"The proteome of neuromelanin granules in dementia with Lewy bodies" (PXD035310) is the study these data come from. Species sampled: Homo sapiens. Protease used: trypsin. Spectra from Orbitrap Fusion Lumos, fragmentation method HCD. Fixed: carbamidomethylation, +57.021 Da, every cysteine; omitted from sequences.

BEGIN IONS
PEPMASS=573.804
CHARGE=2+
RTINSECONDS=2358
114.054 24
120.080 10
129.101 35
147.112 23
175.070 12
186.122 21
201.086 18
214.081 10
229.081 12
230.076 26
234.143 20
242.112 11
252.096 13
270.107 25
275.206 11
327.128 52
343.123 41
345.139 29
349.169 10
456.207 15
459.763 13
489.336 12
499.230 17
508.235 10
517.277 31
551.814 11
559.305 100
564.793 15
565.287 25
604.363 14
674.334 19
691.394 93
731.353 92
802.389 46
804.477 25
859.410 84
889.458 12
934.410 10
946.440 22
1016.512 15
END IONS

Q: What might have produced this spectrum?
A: (ac)-ADNLSDTLKK
Match probability: 0.99

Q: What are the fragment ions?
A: {"y_6": 691.394, "b_3": 343.123, "y_1-H2O": 129.101, "y_9^2+": 517.277, "y_7": 804.477, "prec-NH3^2+": 565.287, "b_1": 114.054, "y_1": 147.112, "a_2": 201.086, "b_4": 456.207, "prec-H2O^2+": 564.793, "y_9-NH3": 1016.512, "y_5": 604.363, "y_8^2+": 459.763, "y_4": 489.336, "b_2": 229.081, "y_2": 275.206}